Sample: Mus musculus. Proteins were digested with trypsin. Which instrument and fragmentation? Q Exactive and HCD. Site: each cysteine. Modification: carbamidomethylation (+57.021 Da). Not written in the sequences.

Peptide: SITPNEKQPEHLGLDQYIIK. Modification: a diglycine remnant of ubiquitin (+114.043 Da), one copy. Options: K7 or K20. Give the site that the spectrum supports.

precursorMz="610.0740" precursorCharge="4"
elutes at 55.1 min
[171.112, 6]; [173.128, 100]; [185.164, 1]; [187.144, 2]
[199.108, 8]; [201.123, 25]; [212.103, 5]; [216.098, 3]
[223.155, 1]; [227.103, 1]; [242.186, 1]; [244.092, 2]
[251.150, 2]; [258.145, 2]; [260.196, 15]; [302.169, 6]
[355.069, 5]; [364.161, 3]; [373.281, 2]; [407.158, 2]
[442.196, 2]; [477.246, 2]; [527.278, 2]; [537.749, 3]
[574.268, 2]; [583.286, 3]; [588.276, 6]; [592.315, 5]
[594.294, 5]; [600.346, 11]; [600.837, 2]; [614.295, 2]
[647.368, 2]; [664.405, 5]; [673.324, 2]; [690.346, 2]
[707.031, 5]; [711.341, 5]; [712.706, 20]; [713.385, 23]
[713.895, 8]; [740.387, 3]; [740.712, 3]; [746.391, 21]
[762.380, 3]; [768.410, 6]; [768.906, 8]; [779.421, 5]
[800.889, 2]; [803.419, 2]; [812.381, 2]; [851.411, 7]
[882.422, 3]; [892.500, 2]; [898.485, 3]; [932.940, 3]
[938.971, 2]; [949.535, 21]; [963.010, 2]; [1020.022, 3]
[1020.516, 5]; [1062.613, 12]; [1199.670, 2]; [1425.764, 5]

Localized to K7: SITPNEK[+114.0429]QPEHLGLDQYIIK. On the basis of y2+ at 260.196, y8+ at 949.535 and y9+ at 1062.613, the site that fits is K7, not K20.

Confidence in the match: high, 99%
Fragment ions:
a2+ 173.128
b2+ 201.123
y12++ 713.385
y18+++ 746.391
y8+ 949.535
y17+++ 712.706
y2+ 260.196
y9+ 1062.613
y10++ 600.346
y13-NH3++ 768.906
int TP 199.108
y13-H2O++ 768.410
int LG 171.112
b3+ 302.169
y6+ 779.421
int PNEK[+114.0429]Q 711.341
y16++ isotope 1020.516
y5+ 664.405
y12+ 1425.764
int PN 212.103
y16++ 1020.022
int NE-CO 216.098
y14++ 898.485
int PEH 364.161
y15++ 963.010
y3+ 373.281
y10+ 1199.670
y7+ 892.500
y5-NH3+ 647.368
int HL 251.150
int NE 244.092
y3++ 187.144
int PEHL 477.246
y2-H2O+ 242.186
int HL-CO 223.155
int PE 227.103